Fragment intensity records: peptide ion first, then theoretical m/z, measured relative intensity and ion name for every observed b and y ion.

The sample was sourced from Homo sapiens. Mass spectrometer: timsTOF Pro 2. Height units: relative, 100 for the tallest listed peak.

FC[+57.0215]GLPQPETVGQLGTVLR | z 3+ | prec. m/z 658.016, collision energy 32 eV
365.128	63	b3+
545.341	68	y5+
575.265	37	b5+
635.362	63	y12++
658.425	43	y6+
703.323	67	b6+
747.917	52	y14++
786.483	40	y7+
843.505	100	y8+
942.573	47	y9+
1043.621	40	y10+

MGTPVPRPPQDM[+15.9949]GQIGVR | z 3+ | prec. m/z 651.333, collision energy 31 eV
290.117	43	b3+
444.293	66	y4+
486.238	47	b5+
607.303	35	y11++
629.373	32	y6+
733.880	90	y13++
776.408	36	y7+
783.414	51	y14++
831.941	100	y15++
882.465	33	y16++
891.435	49	y8+
910.975	29	y17++
1019.494	57	y9+
1061.556	23	b10+

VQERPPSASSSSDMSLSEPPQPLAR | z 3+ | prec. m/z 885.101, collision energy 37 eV
389.732	83	y7++
456.293	71	y4+
664.807	94	b13++
681.404	41	y6+
730.328	78	b14++
773.844	78	b15++
778.457	100	y7+
830.386	69	b16++
907.500	62	y8+
930.444	69	y18++
938.423	98	b18++
994.532	56	y9+
1099.505	54	b21++
1107.616	28	y10+

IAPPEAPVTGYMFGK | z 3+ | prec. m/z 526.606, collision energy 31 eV
351.203	45	y3+
482.243	100	y4+
500.252	6	y9++
508.277	23	b5+
579.314	59	b6+
645.307	23	y5+
676.366	26	b7+
697.345	69	y13++
702.328	35	y6+
775.435	16	b8+
803.376	45	y7+
999.497	25	y9+
1096.567	36	b11+

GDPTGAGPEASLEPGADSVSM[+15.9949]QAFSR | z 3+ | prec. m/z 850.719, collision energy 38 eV
371.156	81	b4+
428.178	72	b5+
471.229	54	y8++
480.257	59	y4+
499.215	81	b6+
556.236	38	b7+
607.777	60	y11++
608.315	41	y5+
636.288	43	y12++
684.814	100	y13++
755.350	37	y6+
782.332	43	b9+
842.383	51	y7+
853.369	22	b10+
940.401	9	b11+
941.451	24	y8+
997.960	50	y19++
1026.471	44	y20++
1061.989	42	y21++
1182.527	15	b13+
1214.547	42	y11+
1271.568	31	y12+
1368.621	60	y13+
1522.666	69	b17+

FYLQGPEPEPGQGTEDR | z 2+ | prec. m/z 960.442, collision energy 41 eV
311.139	43	b2+
424.223	42	b3+
552.282	50	b4+
577.258	100	y5+
609.303	65	b5+
835.398	60	b7+
859.390	44	y8+
1061.494	34	b9+
1085.486	35	y10+
1214.528	34	y11+
1311.581	49	y12+
1368.603	11	y13+
1501.696	35	b14+

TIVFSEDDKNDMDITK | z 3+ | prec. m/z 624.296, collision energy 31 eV
215.139	30	b2+
314.207	35	b3+
361.245	52	y3+
540.255	34	y9++
597.769	61	y10++
607.312	40	y5+
705.806	100	y12++
722.339	32	y6+
779.341	96	y13++
828.875	90	y14++
836.382	17	y7+
964.477	33	y8+
1410.605	16	y12+